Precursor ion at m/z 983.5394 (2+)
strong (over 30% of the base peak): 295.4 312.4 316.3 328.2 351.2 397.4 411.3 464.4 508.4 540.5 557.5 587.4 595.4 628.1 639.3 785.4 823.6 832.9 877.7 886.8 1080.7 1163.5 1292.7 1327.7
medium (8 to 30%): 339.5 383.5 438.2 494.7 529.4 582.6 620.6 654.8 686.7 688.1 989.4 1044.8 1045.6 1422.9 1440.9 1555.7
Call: LVVVDISPVGTTPGSHIGAF (99%)
Molecular formula: C90H144N22O27 | Mass error: +3.6 ppm | Share of listed intensity explained: 44% | Backbone bonds with an ion: 12 of 19 | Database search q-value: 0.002 | Residues whose order the peaks leave open: L1-V2, S7-P8, G14-S15, H16-F20
Fragment ions: {"b3": 312.4, "a4": 383.5, "b4": 411.3, "y10 2+": 494.7, "b5-H2O": 508.4, "b6": 639.3, "y7": 688.1, "y8": 785.4, "b8": 823.6, "y18 2+": 877.7, "y11": 1044.8, "y11 iso1": 1045.6, "b11": 1080.7, "y14": 1327.7, "b15": 1422.9, "y15": 1440.9, "y16": 1555.7}

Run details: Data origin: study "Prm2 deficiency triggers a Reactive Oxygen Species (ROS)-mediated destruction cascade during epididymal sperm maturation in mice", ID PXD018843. organism=Mus musculus. Digestion of the proteins employed trypsin. Acquisition: CID on LTQ Orbitrap Elite. MS2 resolution: low (0.5 m/z tolerance).